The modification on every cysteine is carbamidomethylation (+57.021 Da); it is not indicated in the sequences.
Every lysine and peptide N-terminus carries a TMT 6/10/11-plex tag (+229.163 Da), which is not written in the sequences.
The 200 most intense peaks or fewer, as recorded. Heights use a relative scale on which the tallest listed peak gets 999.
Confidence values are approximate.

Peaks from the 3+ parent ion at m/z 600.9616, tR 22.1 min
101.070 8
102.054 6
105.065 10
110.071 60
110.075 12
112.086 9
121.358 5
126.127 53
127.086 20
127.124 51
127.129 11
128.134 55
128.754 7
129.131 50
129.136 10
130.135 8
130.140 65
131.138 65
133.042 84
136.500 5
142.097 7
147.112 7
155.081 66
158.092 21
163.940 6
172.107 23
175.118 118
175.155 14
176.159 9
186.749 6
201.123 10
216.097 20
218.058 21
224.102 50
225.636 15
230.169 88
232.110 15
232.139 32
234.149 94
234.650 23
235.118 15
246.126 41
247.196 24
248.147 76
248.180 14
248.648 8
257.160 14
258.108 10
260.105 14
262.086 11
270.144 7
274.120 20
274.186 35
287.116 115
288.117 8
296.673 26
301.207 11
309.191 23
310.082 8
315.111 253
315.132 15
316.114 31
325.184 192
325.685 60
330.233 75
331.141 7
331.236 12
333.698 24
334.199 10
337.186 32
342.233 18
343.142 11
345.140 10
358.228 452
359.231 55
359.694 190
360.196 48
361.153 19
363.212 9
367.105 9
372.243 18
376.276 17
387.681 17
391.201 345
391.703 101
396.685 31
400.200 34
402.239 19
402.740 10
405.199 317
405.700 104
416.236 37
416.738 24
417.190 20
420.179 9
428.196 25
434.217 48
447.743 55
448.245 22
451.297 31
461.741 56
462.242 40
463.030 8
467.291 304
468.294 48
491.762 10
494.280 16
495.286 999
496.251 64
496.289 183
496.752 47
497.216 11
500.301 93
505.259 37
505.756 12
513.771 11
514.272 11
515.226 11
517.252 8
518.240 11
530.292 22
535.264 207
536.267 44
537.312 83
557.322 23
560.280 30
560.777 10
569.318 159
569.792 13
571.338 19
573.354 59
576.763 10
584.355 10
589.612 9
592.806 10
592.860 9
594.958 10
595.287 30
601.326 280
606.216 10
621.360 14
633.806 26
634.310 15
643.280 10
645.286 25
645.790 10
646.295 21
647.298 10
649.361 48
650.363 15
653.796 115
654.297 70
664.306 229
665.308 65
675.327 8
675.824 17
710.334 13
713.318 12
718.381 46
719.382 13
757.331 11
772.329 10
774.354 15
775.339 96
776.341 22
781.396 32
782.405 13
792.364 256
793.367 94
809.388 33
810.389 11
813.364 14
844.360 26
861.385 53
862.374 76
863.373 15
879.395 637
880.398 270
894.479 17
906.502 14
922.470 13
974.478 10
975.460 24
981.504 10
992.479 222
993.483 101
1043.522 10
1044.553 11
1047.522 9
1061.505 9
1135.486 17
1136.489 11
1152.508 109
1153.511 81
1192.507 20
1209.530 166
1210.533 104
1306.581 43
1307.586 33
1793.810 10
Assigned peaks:
175.118 y1
274.186 y2
434.217 y3
535.264 y4
664.306 y5
792.364 y6
396.685 y6^2
879.395 y7
992.479 y8
1152.508 y9
576.763 y9^2
1209.530 y10
1306.581 y11
653.796 y11^2
358.228 b1
495.286 b2
248.147 b2^2
296.673 b3^2
649.361 b4
325.184 b4^2
809.388 b5
405.199 b5^2
922.470 b6
461.741 b6^2
505.259 b7^2
633.806 b9^2
158.092 y1-NH3
257.160 y2-NH3
417.190 y3-NH3
517.252 y4-H2O
518.240 y4-NH3
774.354 y6-H2O
775.339 y6-NH3
387.681 y6-H2O^2
861.385 y7-H2O
862.374 y7-NH3
974.478 y8-H2O
975.460 y8-NH3
1135.486 y9-NH3
1192.507 y10-NH3
645.286 y11-NH3^2
713.318 y12-H2O^2
496.251 b7-H2O^2
560.280 b8-H2O^2
675.327 b10-H2O^2
330.233 a1
467.291 a2
621.360 a4
781.396 a5
894.479 a6
594.958 precursor-H2O^3
595.287 precursor-NH3^3
127.086 int(PG-CO)
155.081 int(PG)
201.123 int(LS)
216.097 int(SQ)
218.058 int(GC)
232.110 int(CV-CO)
235.118 int(HP)
246.126 int(CL-CO)
258.108 int(QE)
260.105 int(CV)
262.086 int(TC)
274.120 int(CL)
315.111 int(PGC)
331.141 int(GCL)
343.142 int(CLS-H2O)
345.140 int(SQE)
361.153 int(CLS)
428.196 int(PGCL)
515.226 int(PGCLS)
643.280 int(PGCLSQ)
101.070 imm(Q)
102.054 imm(E)
110.071 imm(H)
112.086 imm(R-NH3)
133.042 imm(C(cam))
230.169 tag ion
126.127 reporter
127.124 reporter
127.129 reporter
128.134 reporter
129.131 reporter
129.136 reporter
130.135 reporter
130.140 reporter
131.138 reporter
248.648 b2^2 13C
316.114 int(PGC) 13C
325.685 b4^2 13C
331.236 a1 13C
359.231 b1 13C
405.700 b5^2 13C
462.242 b6^2 13C
468.294 a2 13C
496.289 b2 13C
496.752 b7-H2O^2 13C
505.756 b7^2 13C
536.267 y4 13C
560.777 b8-H2O^2 13C
634.310 b9^2 13C
645.790 y11-NH3^2 13C
650.363 b4 13C
654.297 y11^2 13C
665.308 y5 13C
776.341 y6-NH3 13C
782.405 a5 13C
793.367 y6 13C
810.389 b5 13C
863.373 y7-NH3 13C
880.398 y7 13C
993.483 y8 13C
1136.489 y9-NH3 13C
1153.511 y9 13C
1210.533 y10 13C
1307.586 y11 13C
ID: QHPGCLSQETCVR
Estimated confidence: very high, 99%
Modified residues: only the fixed ones
Chemical formula: C70[13C]4H122N23[15N]O24S2
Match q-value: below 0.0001
Source protein: Peroxisomal bifunctional enzyme (EHHADH, A0ABI8A615)
Protein positions: 306-318
Taxon: Felis catus
Neutral mass: 1799.863 Da
Residues the ladder does not order: none

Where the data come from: Sample organism: Felis catus. Sample details: material: kidney cortex. The protease here was trypsin. Recorded on Orbitrap Fusion Lumos.